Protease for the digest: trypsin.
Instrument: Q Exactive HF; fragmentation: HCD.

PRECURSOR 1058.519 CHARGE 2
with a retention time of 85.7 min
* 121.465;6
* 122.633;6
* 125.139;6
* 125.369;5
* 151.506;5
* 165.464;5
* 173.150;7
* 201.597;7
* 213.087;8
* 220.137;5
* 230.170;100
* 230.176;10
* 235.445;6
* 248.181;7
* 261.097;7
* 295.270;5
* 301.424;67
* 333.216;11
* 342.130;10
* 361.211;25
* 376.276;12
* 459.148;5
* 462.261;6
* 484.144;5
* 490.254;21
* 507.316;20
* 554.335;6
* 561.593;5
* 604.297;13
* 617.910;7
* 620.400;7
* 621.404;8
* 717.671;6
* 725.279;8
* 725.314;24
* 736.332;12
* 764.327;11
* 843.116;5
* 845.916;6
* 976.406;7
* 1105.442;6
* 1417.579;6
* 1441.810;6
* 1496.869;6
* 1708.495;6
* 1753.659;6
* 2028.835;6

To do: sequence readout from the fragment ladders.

At charge 2+, a precursor m/z of 1058.519 gives a neutral mass of 2115.023 Da.

y ions in order from the C-terminus, measured from water plus a proton (19.018):
y1 376.276: +357.258 = K(+229.16)
y2 507.316: +131.040 = M
y3 620.400: +113.084 = L/I
Final y -> MH+: 1495.63 = residues left unassigned

Series: b; read from: N-terminus; start: a proton (1.007):
b1 361.211: +360.204 = M with the terminal +229.16
b2 490.254: +129.043 = E
b3 604.297: +114.043 = N
b4 764.327: +160.030 = C(+57.02)
b6 976.406: +212.079 = a gap that fits D + P (order open)
b7 1105.442: +129.036 = E

Across the two ladders, b 1105.442 to the complement of y 620.400: 391.20 = residues left unassigned

The steps fix [TMT6plex]-MENC[Carbamidomethyl](212.079 Da)E(391.20 Da)LMK[TMT6plex], where a mass stands for residues that they leave open. Each L may be isoleucine.

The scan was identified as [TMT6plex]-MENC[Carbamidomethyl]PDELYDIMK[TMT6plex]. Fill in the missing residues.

PD weighs 212.080, for the gap of 212.079.
LYD weighs 391.174, for the gap of 391.20.
The whole peptide comes to 2115.009 Da, against 2115.023 measured.

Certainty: 99%
Fragment ions:
376.276  y_1
507.316  y_2
620.400  y_3
361.211  b_1
490.254  b_2
604.297  b_3
764.327  b_4
976.406  b_6
1105.442  b_7
333.216  a_1
462.261  a_2
736.332  a_4
342.130  PDE internal
230.170  cleaved tag